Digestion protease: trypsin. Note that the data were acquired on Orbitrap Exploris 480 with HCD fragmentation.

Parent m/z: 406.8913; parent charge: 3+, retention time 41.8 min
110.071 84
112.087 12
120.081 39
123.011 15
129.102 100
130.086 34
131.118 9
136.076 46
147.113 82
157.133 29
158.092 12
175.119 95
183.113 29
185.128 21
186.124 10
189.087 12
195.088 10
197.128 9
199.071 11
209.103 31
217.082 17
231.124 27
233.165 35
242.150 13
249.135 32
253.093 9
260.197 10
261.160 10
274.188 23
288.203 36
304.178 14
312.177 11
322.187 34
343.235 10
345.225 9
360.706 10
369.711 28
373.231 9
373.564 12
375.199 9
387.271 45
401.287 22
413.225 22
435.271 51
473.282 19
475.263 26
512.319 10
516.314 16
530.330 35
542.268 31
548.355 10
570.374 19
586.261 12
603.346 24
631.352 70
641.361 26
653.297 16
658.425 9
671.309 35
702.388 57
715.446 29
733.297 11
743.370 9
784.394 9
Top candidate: HALIIEETHR
Est. probability: 99%
PTMs: none | Molecular formula: C53H87N17O16 | Calculated monoisotopic mass: 1217.6517 Da | Cleavages seen: 8 of 9 | Measured neutral mass: 1217.652 Da | Residues the ladder does not order: H1-A2
Assigned peaks: 110.071 [Imm-H], 112.087 [Imm-R-NH3], 158.092 [y1-NH3], 175.119 [y1], 209.103 [b2], 304.178 [b3-H2O], 312.177 [y2], 322.187 [b3], 413.225 [y3], 435.271 [b4], 542.268 [y4], 548.355 [b5], 653.297 [y5-H2O], 671.309 [y5], 784.394 [y6]